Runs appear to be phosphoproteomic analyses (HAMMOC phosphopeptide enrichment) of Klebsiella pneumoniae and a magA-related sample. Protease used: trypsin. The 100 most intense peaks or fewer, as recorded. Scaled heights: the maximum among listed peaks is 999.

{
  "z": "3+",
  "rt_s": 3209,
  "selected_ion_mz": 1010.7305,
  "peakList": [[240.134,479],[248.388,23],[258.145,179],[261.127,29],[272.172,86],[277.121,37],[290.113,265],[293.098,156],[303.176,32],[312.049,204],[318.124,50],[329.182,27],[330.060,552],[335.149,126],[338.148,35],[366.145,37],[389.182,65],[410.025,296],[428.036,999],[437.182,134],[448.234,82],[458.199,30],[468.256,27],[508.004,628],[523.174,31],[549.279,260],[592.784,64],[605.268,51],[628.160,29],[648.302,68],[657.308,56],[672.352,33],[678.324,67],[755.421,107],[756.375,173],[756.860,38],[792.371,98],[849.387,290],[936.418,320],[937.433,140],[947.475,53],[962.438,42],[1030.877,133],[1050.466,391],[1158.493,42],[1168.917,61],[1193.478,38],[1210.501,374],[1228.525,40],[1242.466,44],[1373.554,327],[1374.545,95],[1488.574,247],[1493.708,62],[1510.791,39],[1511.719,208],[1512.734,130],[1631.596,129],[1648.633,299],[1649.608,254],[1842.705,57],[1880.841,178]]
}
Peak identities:
ion	m/z
y2 +C[+57.0215]R	335.149
y3 +L	448.234
y4 +T	549.279
y5 +E	678.324
y6 +N	792.371
y7 +G	849.387
y2-17	318.124
b8-64	936.418
ID: M[+15.9949]VAWFYEGC[+57.0215]GHC[+57.0215]EYC[+57.0215]NTGNETLC[+57.0215]R
How sure: 90%
Other candidates: none
Modified residues: oxidation on M1, carbamidomethylation on C9, carbamidomethylation on C12, carbamidomethylation on C15 and carbamidomethylation on C23 | Mass error: +1.2 ppm | Intensity explained: 13% | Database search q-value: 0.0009 | Neutral mass: 3029.170 Da | Order not fixed by the main ion series: M1-T17, C23-R24